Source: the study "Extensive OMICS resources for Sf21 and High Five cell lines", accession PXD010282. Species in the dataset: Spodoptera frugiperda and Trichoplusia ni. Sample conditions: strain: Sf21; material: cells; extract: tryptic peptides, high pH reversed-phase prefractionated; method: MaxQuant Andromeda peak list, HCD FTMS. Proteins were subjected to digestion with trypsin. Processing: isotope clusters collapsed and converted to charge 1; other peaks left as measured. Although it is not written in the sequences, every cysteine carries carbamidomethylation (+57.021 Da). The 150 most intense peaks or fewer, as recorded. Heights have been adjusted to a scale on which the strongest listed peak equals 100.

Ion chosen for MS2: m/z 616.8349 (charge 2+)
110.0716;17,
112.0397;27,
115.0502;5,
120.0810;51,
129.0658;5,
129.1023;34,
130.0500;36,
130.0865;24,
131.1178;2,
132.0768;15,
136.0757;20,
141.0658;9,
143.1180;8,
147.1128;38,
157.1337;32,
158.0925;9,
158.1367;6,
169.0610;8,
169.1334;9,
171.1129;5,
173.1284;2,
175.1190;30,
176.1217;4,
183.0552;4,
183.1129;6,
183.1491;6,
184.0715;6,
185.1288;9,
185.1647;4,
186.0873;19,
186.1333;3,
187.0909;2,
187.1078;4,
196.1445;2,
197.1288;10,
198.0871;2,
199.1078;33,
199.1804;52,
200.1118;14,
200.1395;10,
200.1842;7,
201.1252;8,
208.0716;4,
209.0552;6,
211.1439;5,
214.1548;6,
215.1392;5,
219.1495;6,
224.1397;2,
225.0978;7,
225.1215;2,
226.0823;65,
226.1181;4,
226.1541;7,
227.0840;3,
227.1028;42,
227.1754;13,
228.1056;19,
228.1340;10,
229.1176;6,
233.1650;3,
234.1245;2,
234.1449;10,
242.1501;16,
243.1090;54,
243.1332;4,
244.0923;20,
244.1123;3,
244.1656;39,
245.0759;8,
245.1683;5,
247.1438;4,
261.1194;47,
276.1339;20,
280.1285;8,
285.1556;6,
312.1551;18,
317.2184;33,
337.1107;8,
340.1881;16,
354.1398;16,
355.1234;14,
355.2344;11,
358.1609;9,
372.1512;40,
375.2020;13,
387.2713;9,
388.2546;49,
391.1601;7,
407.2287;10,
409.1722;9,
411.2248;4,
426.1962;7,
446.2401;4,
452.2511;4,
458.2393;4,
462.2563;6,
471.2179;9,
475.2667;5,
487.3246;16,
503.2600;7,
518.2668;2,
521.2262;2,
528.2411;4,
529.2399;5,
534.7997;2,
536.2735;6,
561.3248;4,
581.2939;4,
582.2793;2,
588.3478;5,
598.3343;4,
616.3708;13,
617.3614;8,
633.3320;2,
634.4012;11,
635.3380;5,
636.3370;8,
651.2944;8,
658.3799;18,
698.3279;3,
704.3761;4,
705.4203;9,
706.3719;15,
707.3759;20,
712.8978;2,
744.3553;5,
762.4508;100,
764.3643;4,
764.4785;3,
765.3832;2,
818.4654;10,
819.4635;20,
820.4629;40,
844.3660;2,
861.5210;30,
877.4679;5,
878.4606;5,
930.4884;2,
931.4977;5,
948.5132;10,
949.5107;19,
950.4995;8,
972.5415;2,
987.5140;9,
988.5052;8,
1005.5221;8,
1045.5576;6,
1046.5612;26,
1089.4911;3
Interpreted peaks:
mz,ion
147.11,y1 +K
317.22,y3 +GL
388.25,y4 +A
487.32,y5 +V
705.42,y7 +AF
762.45,y8 +G
861.52,y9 +V
130.05,b1 +[Acetyl]-S
244.09,b2 +N
372.15,b3 +Q
471.22,b4 +V
528.24,b5 +G
129.10,y1-18
130.09,y1-17
972.54,y10-17
226.08,b2-18
354.14,b3-18
355.12,b3-17
228.13,internal VGA
242.15,internal AGL
276.13,internal GAF
285.16,internal QVG
375.20,internal VGAF
120.08,F immonium
227.08,b2-18+i
Putative peptide: [Acetyl]-SNQVGAFVAGLK
ID confidence: 99%
Molecular formula: C55H89N15O17
Mass error: -0.7 ppm
Intensity explained: 35%
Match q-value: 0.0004